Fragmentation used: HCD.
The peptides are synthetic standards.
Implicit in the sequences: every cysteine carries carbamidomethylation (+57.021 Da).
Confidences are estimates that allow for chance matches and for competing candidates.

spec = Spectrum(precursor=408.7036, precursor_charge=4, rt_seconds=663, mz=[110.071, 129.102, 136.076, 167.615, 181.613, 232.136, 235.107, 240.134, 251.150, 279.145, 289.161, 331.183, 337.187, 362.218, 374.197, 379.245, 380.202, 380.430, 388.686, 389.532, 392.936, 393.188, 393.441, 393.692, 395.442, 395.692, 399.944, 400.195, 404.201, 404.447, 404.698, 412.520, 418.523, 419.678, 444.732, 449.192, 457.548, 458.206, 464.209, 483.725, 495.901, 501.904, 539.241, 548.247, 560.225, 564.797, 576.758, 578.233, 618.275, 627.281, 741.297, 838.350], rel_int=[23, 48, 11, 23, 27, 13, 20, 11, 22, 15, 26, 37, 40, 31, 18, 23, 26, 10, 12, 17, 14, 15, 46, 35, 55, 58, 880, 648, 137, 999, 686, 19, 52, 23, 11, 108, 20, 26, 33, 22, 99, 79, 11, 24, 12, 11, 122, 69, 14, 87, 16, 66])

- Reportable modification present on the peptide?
  Negative.

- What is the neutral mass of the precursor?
  It is 1630.785 Da, since (m/z − 1.00728) × 4 gives that value.

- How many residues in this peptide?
  13 residues in total.

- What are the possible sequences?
  KIHTGEKPYECNR
Posterior probability: 0.99
Next best: n/a

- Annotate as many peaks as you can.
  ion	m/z
H immonium	110.071
Y immonium	136.076
b(3)-NH3++	181.613
b(4)-NH3++	232.136
internal-IH	251.150
y(2)	289.161
b(3)-NH3	362.218
b(3)	379.245
prec-H2O++++	404.201
prec-NH3++++	404.447
prec-NH3++++ M+1	404.698
y(10)+++	418.523
y(6)++	419.678
y(3)	449.192
y(11)+++	464.209
y(7)++	483.725
y(12)+++	501.904
y(8)-H2O++	539.241
y(8)++	548.247
y(4)-H2O	560.225
y(9)++	576.758
y(4)	578.233
y(10)-H2O++	618.275
y(10)++	627.281
y(5)	741.297
y(6)	838.350

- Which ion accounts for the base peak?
  The ion prec-NH3++++ accounts for m/z 404.447: the whole peptide after loss of ammonia.

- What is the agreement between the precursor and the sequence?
  Theoretical m/z = 408.7044, thus error = -2.0 ppm.